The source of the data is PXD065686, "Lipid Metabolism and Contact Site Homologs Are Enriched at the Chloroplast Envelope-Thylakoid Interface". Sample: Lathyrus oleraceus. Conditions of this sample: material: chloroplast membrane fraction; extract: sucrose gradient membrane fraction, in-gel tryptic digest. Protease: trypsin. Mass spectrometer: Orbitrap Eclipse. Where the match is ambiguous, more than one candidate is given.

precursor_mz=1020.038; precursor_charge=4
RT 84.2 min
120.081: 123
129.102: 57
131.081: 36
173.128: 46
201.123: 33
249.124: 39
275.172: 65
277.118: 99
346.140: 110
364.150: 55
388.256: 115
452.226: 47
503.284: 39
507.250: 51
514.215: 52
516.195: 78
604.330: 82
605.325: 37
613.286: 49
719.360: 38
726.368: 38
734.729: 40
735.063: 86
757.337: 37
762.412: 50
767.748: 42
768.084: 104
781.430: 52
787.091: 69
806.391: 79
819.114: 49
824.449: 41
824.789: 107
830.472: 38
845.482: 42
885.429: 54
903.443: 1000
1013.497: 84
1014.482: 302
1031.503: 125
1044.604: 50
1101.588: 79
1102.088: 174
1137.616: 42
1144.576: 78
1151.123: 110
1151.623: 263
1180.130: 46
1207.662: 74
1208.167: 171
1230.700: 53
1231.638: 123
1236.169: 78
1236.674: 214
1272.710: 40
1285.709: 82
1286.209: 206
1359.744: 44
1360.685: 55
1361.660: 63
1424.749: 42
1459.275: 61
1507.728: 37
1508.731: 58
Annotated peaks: 120.081 [immonium F], 129.102 [y1-H2O+], 131.081 [a2+], 201.123 [y2-NH3+], 249.124 [int FE-CO], 275.172 [y3+], 277.118 [int FE], 346.140 [int FES-H2O], 364.150 [int FES], 388.256 [y4+], 452.226 [y9++], 503.284 [y5+], 507.250 [y10-H2O++], 514.215 [int PETGE], 516.195 [int PSDTD], 604.330 [y6+], 613.286 [int PETGEV], 719.360 [y7+], 734.729 [b22+++], 735.063 [b22+++ 13C], 767.748 [b23+++], 768.084 [b23+++ 13C], 806.391 [y8+], 824.449 [b25+++], 824.789 [b25+++ 13C], 830.472 [b9+], 885.429 [y9-H2O+], 903.443 [y9+], 1013.497 [y10-H2O+], 1014.482 [y10-NH3+], 1031.503 [y10+], 1044.604 [b11+], 1101.588 [b22++], 1102.088 [b22++ 13C], 1144.576 [y11+], 1151.123 [b23++], 1151.623 [b23++ 13C], 1207.662 [b24++], 1208.167 [b24++ 13C], 1230.700 [b13+], 1236.169 [b25++], 1236.674 [b25++ 13C], 1285.709 [b26++], 1286.209 [b26++ 13C], 1507.728 [y14+], 1508.731 [y14+ 13C]
Peptide call: SAASSKGKITLSVTQTKPETGEVIGVFESIQPSDTDLGAK - probable
Monoisotopic mass: 4076.1165 Da | Share of listed intensity explained: 84%